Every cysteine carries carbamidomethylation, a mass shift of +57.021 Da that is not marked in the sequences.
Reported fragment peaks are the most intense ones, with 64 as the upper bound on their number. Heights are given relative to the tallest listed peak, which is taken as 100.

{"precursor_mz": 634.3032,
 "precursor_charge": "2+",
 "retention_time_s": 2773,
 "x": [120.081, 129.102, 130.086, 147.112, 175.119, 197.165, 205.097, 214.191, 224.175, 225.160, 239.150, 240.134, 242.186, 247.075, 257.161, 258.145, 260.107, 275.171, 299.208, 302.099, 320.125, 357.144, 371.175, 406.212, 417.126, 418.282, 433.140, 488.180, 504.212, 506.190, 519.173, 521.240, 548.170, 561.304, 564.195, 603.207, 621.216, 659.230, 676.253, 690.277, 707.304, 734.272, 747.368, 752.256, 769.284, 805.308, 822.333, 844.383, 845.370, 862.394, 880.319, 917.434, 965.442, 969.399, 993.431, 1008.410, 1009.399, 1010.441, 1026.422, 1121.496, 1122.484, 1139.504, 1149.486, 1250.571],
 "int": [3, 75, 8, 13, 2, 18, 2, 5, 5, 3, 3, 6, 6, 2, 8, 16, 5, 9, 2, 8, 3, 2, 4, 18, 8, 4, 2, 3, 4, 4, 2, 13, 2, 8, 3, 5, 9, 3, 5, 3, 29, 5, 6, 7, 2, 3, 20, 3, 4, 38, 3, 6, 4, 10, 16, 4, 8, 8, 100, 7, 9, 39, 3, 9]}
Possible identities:
* KIGFDGEDMQK (prob. 99%)
Elemental formula: C54H86N14O19S; Calculated mass: 1266.5914 Da; Mass error: +0.3 ppm; Explained intensity: 82%; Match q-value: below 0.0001; Measured neutral mass: 1266.592 Da
Annotation:
y1 147.112
y2 275.171
y3 406.212
y4 521.240
y6 707.304
y7 822.333
y8 969.399
y9 1026.422
y10 1139.504
b2 242.186
b3 299.208
b5 561.304
b7 747.368
b8 862.394
b9 993.431
b10 1121.496
y1-H2O 129.102
y1-NH3 130.086
y2-H2O 257.161
y2-NH3 258.145
y4-NH3 504.212
y6-NH3 690.277
y7-NH3 805.308
y9-H2O 1008.410
y9-NH3 1009.399
y10-NH3 1122.484
b2-H2O 224.175
b2-NH3 225.160
b8-H2O 844.383
b8-NH3 845.370
a2 214.191
a9 965.442
int(GF) 205.097
int(DM) 247.075
int(MQ) 260.107
int(DGE) 302.099
int(GFD) 320.125
int(DGED) 417.126
int(GEDM) 433.140
immonium F 120.081

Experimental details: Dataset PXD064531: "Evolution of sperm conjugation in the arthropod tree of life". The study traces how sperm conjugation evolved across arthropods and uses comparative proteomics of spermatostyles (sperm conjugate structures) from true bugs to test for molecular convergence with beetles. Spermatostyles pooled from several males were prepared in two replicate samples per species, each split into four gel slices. Experimental condition: organism: Cuerna striata; material: spermatostyles (pooled from several males); extract: SDS-PAGE gel slice, in-gel tryptic digest; fraction: gel slice 2. Cleavage enzyme: trypsin. MS instrument: Orbitrap Fusion Lumos.